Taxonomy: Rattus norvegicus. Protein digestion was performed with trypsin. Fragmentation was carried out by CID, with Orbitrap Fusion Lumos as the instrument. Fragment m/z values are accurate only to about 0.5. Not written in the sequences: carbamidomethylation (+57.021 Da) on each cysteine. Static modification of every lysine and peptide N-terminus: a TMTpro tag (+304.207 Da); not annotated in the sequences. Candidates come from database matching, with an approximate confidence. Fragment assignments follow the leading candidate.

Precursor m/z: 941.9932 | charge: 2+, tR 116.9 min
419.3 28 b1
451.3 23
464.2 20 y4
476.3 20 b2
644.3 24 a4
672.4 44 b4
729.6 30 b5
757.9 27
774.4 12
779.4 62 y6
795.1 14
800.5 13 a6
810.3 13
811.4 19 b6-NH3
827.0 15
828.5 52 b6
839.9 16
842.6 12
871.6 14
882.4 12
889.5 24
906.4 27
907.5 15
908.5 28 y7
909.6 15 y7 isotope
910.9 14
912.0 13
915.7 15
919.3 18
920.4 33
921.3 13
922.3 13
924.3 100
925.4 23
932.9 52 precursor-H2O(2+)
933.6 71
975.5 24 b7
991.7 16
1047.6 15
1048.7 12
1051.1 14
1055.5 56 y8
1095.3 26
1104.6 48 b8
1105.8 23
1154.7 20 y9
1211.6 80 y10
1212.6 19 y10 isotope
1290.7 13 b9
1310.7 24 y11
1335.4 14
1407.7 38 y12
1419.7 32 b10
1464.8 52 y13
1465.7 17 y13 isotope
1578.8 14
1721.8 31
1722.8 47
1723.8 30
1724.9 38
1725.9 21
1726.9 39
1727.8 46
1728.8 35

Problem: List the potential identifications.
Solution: NGPVGVFEWEAFAR
Conf.: confident, 99%

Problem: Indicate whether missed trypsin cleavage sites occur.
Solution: It has none.

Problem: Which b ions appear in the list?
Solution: b1, b2, b4, b5, b6, b7, b8, b9 and b10.

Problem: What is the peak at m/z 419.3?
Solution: It is b1 at m/z 419.3: the first residue (N), charge 1+.

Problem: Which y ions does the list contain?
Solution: y4, y6, y7, y8, y9, y10, y11, y12 and y13.